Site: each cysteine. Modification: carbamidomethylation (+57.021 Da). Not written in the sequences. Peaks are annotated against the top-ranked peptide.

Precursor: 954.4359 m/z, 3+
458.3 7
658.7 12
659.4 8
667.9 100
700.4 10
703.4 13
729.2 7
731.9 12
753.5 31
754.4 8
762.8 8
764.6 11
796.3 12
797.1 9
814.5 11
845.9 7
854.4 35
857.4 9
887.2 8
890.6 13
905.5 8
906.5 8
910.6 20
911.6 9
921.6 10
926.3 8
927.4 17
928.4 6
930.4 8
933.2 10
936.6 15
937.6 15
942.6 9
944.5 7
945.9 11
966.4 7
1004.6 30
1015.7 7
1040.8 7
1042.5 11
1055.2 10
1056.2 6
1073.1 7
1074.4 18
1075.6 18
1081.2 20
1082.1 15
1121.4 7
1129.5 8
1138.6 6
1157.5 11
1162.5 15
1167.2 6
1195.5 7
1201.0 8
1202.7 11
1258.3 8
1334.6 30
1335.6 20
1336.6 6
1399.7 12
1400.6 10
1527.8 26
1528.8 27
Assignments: 753.5 = y6, 854.4 = y7, 1074.4 = y9, 1334.6 = y11, 667.9 = y11^2, 703.4 = y12^2, 731.9 = y13^2, 910.6 = y16^2, 1202.7 = y21^2, 458.3 = b4, 814.5 = b7, 1042.5 = b9, 1157.5 = b10, 1399.7 = b12, 729.2 = b13^2, 1527.8 = b14, 764.6 = b14^2, 1004.6 = b18^2, 1055.2 = b19^2, 1015.7 = y18-H2O^2, 700.4 = b6 or b12^2, 796.3 = y14^2 or b7-H2O, 754.4 = y6 isotope, 1335.6 = y11 isotope, 1400.6 = b12 isotope, 1528.8 = b14 isotope
Top candidate: TDLQELNDLDLEGAPYGYTPFCSSR - 99%
Mods: only the fixed ones
Bonds covered: 10 of 24
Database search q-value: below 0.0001

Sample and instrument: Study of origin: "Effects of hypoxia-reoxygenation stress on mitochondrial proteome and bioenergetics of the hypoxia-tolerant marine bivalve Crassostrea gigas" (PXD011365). Sample origin: Magallana gigas. Sample conditions: material: gill mitochondria; extract: phosphoprotein-enriched mitochondrial proteins. Digested with trypsin. Fragments were measured at unit resolution, so match them within 0.5 m/z.